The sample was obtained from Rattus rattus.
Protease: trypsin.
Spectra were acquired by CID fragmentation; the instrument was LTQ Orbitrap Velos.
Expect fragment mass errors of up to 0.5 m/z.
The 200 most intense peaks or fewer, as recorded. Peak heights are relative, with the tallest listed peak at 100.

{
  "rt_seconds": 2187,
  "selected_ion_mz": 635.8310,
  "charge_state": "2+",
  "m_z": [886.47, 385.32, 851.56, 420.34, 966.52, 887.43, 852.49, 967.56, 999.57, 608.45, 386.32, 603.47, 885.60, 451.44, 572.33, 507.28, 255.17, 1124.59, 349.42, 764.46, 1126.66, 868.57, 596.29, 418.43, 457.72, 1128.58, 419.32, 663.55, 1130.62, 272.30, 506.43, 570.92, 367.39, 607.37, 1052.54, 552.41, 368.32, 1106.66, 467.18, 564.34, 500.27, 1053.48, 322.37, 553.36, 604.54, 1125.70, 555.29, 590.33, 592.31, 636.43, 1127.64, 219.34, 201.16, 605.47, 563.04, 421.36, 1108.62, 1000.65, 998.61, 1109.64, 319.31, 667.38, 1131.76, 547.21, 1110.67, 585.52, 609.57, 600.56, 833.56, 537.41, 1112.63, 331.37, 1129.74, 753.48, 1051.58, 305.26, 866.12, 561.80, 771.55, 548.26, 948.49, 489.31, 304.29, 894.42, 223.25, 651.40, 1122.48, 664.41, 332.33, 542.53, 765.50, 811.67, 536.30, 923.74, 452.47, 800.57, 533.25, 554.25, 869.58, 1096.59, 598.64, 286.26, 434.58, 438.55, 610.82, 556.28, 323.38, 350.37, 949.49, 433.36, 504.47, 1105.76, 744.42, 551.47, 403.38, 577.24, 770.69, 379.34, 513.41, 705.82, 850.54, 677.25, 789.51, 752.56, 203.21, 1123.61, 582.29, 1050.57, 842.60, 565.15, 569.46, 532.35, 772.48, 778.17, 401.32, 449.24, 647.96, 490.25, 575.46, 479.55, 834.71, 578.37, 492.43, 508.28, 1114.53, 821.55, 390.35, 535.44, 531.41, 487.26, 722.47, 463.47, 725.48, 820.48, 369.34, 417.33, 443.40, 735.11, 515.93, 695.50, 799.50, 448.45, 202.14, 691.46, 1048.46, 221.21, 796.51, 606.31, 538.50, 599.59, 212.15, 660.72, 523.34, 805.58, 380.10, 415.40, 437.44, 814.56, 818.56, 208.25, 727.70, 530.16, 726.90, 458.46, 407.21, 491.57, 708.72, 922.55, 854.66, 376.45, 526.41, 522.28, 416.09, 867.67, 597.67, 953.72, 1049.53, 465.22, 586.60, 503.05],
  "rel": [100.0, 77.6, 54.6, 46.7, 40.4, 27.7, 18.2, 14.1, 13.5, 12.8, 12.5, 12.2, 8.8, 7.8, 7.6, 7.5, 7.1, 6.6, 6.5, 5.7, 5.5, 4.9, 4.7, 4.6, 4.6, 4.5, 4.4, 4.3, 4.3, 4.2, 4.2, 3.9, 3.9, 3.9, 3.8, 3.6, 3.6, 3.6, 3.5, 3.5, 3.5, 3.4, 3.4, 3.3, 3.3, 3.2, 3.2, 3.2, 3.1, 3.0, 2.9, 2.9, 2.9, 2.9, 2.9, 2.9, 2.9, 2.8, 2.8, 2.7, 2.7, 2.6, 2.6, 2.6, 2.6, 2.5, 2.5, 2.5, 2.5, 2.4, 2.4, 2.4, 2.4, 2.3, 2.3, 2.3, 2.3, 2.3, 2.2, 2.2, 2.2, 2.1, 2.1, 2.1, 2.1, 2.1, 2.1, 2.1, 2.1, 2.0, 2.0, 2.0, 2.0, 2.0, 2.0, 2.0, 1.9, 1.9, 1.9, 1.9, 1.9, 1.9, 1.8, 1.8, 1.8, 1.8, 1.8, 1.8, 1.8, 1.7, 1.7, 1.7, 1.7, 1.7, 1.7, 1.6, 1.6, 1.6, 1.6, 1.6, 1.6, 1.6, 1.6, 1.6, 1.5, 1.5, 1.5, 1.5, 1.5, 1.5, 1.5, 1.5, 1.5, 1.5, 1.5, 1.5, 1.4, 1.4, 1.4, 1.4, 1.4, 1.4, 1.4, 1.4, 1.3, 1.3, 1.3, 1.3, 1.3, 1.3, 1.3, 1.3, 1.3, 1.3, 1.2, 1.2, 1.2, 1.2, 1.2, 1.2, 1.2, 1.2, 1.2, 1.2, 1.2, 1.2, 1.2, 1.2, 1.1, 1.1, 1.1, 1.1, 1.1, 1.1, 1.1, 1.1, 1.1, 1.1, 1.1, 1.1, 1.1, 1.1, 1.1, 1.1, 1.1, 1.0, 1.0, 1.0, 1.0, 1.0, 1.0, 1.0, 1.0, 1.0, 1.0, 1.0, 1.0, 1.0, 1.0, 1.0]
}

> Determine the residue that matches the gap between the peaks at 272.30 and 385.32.
The step is 113.02; leucine or isoleucine (L/I) has residue mass 113.08 and matches it.

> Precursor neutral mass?
1269.647 Da, obtained as 2 × (m/z − 1.00728).

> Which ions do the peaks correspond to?
255.17	y2-17
272.30	y2
385.32	y3
386.32	y3 M+1
420.34	b1
421.36	b1 M+1
489.31	b2-18
507.28	b2
508.28	b2 M+1
590.33	b3-18
608.45	b3
609.57	b3 M+1
753.48	b4-18
764.46	y6
765.50	y6 M+1
833.56	y7-18
834.71	y7-18 M+1
851.56	y7
852.49	y7 M+1
886.47	b5
887.43	b5 M+1
999.57	b6
1000.65	b6 M+1

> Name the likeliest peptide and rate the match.
[iTRAQ8plex]-DSTYDLPR
Assignment confidence: 0.99